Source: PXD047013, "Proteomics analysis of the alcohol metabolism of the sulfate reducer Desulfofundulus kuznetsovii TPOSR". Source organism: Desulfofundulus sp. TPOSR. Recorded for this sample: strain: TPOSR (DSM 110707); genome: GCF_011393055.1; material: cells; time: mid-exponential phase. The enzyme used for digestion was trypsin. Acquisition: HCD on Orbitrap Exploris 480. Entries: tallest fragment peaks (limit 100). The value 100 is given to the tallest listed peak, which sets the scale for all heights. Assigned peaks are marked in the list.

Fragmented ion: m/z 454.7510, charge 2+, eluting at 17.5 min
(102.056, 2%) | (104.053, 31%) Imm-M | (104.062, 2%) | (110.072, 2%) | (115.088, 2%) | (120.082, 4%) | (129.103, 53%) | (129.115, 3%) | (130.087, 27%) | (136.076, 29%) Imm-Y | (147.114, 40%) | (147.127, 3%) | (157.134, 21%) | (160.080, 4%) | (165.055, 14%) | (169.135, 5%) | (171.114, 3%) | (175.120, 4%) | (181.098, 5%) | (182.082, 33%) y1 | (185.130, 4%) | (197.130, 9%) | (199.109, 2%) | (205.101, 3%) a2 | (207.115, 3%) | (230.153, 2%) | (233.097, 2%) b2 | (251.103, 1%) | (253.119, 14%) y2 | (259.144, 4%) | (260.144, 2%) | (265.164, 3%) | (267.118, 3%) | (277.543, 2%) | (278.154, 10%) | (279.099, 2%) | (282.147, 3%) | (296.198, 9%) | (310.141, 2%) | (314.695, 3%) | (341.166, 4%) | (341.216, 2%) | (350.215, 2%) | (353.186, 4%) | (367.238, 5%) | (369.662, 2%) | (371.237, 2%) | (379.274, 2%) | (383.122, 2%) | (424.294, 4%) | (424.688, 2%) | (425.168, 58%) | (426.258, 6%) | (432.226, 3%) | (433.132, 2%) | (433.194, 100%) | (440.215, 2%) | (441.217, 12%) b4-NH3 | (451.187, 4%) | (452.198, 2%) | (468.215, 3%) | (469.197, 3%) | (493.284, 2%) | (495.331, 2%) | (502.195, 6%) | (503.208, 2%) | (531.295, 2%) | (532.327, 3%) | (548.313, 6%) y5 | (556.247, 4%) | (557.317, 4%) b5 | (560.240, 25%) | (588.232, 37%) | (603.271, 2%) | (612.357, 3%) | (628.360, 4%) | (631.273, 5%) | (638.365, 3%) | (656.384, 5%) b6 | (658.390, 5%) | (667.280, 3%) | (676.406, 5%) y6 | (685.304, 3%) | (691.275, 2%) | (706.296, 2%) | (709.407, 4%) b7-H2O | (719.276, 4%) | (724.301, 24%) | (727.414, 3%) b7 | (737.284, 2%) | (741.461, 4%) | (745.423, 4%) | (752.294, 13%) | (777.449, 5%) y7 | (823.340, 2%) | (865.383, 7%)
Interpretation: MTKPVVAY
Reliability: probable
Molecular formula: C42H69N9O11S
Precursor mass error: +4.1 ppm
Explained intensity: 19%
Backbone bonds with an ion: 6 of 7
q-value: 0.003
Neutral mass: 907.487 Da
Peptide ends: one end was not made by the enzyme